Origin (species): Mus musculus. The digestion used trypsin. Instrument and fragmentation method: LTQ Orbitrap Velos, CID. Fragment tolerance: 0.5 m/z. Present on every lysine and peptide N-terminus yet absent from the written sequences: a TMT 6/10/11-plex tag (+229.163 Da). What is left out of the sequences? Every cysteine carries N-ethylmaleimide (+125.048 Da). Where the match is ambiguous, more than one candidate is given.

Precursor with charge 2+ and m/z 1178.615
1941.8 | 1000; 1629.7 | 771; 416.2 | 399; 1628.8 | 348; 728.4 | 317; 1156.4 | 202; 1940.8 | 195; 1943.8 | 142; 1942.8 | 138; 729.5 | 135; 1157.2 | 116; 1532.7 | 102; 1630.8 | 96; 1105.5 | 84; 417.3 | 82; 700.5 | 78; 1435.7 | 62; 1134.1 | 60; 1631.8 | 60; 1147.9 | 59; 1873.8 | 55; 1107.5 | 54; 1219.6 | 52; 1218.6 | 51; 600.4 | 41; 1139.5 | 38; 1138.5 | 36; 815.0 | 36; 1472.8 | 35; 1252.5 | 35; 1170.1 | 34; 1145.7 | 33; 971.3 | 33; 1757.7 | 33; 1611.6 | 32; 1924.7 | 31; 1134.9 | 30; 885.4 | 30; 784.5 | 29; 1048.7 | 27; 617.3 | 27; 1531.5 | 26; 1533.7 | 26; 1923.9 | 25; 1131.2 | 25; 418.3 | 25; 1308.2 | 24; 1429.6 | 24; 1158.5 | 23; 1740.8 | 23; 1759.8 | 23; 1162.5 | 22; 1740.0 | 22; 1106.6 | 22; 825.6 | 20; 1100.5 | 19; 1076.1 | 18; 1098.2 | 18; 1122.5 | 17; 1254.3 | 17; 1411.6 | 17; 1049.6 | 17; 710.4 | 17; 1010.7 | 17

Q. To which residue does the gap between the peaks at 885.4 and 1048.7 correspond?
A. The interval measures 163.3 and matches tyrosine (Y), residue mass 163.1.

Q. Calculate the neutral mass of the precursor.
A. It is 2355.215 Da, since (m/z − 1.00728) × 2 gives that value.

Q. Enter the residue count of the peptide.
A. Residue count: 19.

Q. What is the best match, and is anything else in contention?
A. ADPSQPPSELGYTWNIPVR
Posterior probability: 0.99

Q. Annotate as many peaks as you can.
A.
- b2, 416.2
- b2 iso1, 417.3
- b4, 600.4
- a5, 700.5
- b5, 728.4
- b5 iso1, 729.5
- y6, 784.5
- y14++, 815.0
- y7, 885.4
- y8, 1048.7
- y8 iso1, 1049.6
- y9, 1105.5
- y9 iso1, 1106.6
- b9, 1138.5
- y10, 1218.6
- y14, 1628.8
- y17-NH3, 1923.9
- y17, 1940.8

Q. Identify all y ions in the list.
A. y6, y7, y8, y9, y10, y14 and y17.

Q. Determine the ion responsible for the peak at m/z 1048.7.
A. You are looking at y8 at m/z 1048.7, which corresponds to the last 8 residues (YTWNIPVR), charge 1+.